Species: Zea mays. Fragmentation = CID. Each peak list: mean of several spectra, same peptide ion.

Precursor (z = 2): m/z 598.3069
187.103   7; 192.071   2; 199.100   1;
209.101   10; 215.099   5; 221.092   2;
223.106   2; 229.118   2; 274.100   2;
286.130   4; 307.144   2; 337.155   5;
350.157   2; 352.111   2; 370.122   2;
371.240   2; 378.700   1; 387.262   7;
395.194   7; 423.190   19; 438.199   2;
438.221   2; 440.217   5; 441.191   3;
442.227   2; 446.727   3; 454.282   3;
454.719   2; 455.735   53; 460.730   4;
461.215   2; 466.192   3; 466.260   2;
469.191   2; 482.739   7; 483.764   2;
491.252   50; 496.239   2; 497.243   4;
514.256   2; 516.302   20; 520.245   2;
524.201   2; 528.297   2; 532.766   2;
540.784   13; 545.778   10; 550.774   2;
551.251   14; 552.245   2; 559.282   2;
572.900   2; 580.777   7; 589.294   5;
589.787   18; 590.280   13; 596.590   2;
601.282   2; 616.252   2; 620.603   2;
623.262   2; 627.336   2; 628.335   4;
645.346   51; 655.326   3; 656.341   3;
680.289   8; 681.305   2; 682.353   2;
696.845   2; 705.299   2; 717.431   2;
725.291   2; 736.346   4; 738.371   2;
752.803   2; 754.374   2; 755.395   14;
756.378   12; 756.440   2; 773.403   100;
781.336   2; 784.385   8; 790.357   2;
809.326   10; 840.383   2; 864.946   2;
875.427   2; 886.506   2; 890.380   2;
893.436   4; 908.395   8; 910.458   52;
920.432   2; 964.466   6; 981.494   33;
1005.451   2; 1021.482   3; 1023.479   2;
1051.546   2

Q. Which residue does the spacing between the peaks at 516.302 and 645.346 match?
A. With a residue mass of 129.043, glutamate (E) matches the gap of 129.044.

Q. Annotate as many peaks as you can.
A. 187.103 a2; 209.101 int AH; 215.099 b2; 229.118 int EV; 286.130 b3; 337.155 int AHQ; 387.262 y3; 395.194 a4; 423.190 b4; 446.727 y7-H2O²⁺; 455.735 y7²⁺; 466.192 int AHQE; 482.739 y8-NH3²⁺; 491.252 y8²⁺; 516.302 y4; 524.201 int HQEE; 540.784 y9²⁺; 551.251 b5; 552.245 b5 iso1; 589.294 parent-H2O²⁺; 589.787 parent-NH3²⁺; 590.280 parent-NH3²⁺ iso1; 627.336 y5-H2O; 645.346 y5; 680.289 b6; 755.395 y6-H2O; 756.378 y6-NH3; 773.403 y6; 781.336 a7; 809.326 b7; 890.380 b8-H2O; 893.436 y7-NH3; 908.395 b8; 910.458 y7; 964.466 y8-NH3; 981.494 y8; 1021.482 b9

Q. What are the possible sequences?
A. DVAHQEEVIR [secure]

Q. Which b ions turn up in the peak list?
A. b2, b3, b4, b5, b6, b7, b8 and b9.